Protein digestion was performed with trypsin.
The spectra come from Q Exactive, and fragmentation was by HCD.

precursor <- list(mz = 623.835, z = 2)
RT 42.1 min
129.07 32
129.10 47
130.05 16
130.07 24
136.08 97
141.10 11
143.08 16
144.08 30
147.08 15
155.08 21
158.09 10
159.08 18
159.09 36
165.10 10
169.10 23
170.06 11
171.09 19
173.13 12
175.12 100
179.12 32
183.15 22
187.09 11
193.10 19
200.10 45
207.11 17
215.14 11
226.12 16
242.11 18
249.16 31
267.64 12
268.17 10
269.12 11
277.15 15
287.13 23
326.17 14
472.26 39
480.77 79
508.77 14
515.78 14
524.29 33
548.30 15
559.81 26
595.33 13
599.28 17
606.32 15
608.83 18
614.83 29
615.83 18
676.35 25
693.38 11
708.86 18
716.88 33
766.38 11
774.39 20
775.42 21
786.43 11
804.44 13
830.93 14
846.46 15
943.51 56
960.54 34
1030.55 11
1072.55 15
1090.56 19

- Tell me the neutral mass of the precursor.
  1245.655 Da, obtained as 2 × (m/z − 1.00728).

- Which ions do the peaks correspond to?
  - y1, 175.12
- y8++, 480.77
- y8-NH3, 943.51
- b3, 200.10
- y8-NH3++, 472.26
- y8, 960.54
- y9++, 524.29
- b2, 129.07
- parent-H2O++, 614.83
- y10++, 559.81
- y5-NH3, 676.35
- internal-PA, 169.10
- b4, 287.13
- y6-NH3, 775.42
- internal-AS, 159.08
- internal-AA, 143.08
- b11, 1072.55
- y4-NH3, 548.30
- y7-NH3, 846.46
- y9-NH3++, 515.78
- y11++, 595.33
- y9-NH3, 1030.55
- internal-PA-CO, 141.10
- y5, 693.38
- b4-H2O, 269.12
- internal-PAV, 268.17
- y1-NH3, 158.09

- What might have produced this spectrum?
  {"GAASPAVQSFRR": "99%"}

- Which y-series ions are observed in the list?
  y1, y5, y8, y9, y10 and y11.